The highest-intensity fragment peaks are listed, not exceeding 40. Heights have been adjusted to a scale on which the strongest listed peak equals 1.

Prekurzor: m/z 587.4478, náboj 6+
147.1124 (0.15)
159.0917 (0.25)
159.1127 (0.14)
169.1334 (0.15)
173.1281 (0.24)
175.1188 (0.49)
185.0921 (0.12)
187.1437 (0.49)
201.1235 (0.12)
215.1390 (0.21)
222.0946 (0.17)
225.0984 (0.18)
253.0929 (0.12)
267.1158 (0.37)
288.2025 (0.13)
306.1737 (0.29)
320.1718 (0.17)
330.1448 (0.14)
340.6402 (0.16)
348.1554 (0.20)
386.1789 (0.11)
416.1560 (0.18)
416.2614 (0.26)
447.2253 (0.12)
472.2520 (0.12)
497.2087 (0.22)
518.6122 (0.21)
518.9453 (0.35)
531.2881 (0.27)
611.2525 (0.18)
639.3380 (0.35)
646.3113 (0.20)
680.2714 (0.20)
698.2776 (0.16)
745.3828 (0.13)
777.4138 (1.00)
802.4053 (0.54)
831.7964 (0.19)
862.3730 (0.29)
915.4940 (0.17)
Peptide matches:
1. HSGSQNSIMYPSYVYHDPRTFHLGVDDIQR, 90%
PTMs: none
Chemical formula: C155H227N45O48S
Theoretical neutral mass: 3518.6426 Da
Mass error: +0.2 ppm
Share of listed intensity explained: 67%
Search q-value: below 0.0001
From protein: Matrix metallopeptidase 26 (MMP26, A0A3Q2I1S9)
Protein's organism: Equus caballus
Ions assigned: y1+ = 175.1188 | y3+ = 416.2614 | y4+ = 531.2881 | y5+ = 646.3113 | y6+ = 745.3828 | y7+ = 802.4053 | y8+ = 915.4940 | y13++ = 777.4138 | y13+++ = 518.6122 | b2+ = 225.0984 | b5+ = 497.2087 | b6+ = 611.2525 | b7+ = 698.2776 | b7-H2O+ = 680.2714 | b7-H2O++ = 340.6402 | internal SI-CO = 173.1281 | internal PS = 185.0921 | internal SI = 201.1235 | internal HD = 253.0929 | internal YPS-H2O = 330.1448 | internal YPS = 348.1554 | internal TFH = 386.1789 | internal YHD = 416.1560 | internal PSYV = 447.2253 | internal PRTFH = 639.3380 | y13+++ iso1 = 518.9453

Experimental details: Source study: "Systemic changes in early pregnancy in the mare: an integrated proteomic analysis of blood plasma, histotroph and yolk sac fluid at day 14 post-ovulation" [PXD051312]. The sample comes from Equus caballus. Protease for the digest: trypsin. Fragmentation mode: HCD.